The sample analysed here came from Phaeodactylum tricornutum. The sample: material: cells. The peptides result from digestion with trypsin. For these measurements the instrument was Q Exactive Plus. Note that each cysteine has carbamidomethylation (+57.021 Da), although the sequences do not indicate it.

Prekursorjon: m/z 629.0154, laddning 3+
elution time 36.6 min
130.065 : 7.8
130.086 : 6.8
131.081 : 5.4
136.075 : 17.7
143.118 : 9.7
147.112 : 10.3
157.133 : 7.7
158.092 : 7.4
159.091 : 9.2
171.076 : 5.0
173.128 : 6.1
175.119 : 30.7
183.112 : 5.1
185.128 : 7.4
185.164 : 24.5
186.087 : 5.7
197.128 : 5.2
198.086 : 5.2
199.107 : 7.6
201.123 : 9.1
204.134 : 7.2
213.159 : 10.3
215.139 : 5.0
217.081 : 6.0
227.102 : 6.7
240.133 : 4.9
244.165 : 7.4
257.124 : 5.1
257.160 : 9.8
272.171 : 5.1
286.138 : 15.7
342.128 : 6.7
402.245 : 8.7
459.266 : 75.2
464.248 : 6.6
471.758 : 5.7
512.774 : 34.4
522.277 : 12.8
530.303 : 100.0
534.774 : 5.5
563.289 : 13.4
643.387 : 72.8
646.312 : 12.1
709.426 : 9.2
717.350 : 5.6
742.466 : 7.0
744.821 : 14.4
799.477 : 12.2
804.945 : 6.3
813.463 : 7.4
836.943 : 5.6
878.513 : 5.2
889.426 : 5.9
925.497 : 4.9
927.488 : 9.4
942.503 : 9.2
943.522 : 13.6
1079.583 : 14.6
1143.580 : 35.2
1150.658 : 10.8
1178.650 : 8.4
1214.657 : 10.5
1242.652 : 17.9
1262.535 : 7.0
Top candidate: VIM(ox)RPSIEGSGVIAGGAVR 0.99
Chemical formula: C80H141N25O25S
Theoretical neutral mass: 1884.0251 Da
Error: -0.4 ppm
Cleavages seen: 10 of 18
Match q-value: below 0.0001
From protein: Small ribosomal subunit protein uS5c (rps5, A0T0J5)
Position in protein: 110-128
Species: Phaeodactylum tricornutum
Order taken from the database: V1-I2, M3-I7, G9-S10, G16-V18
Peak annotations:
y1	175.12
y4	402.25
y5	459.27
y6	530.30
y7	643.39
y9	799.48
y11	943.52
y17^2+	836.94
b2	213.16
b7	813.46
b8	942.50
b8^2+	471.76
b11	1143.58
b12	1242.65
y1-17	158.09
y2-17	257.16
y17-64^2+	804.95
b8-64	878.51
b10-18^2+	534.77
b11-64	1079.58
b11-18^2+	563.29
b12-64	1178.65
a2	185.16
a12	1214.66
int(IA-28)	157.13
int(SI-28)	173.13
int(SI-18)	183.11
int(IA)	185.13
int(AGG)	186.09
int(SI)	201.12
int(AGGA)	257.12